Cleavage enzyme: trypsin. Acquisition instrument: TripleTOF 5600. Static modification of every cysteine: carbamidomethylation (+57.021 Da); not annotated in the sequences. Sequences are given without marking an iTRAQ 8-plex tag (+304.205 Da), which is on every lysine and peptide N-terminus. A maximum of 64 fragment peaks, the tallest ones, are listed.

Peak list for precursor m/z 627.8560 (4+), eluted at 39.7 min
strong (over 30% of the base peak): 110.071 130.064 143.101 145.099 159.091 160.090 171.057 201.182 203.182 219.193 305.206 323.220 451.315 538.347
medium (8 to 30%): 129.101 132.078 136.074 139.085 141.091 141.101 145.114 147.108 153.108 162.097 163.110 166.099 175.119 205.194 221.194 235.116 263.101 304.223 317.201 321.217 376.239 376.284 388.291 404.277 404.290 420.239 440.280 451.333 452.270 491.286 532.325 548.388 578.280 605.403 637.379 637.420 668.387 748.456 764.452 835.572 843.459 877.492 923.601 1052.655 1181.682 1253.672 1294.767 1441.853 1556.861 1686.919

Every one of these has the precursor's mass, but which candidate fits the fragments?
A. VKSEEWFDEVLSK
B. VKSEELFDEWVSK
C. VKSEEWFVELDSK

The answer is B, VKSEELFDEWVSK. b and y ions matched: 7 for A, 11 for B and 6 for C.

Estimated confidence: 99%
Assignments: y1 at 451.315, imm(W) at 159.091, y2 at 538.347, b1 at 404.277, b8 at 1556.861, b5 at 1181.682, b9++ at 843.459, b6 at 1294.767, y3 at 637.420, b7 at 1441.853, b4 at 1052.655, b3 at 923.601, a1 at 376.284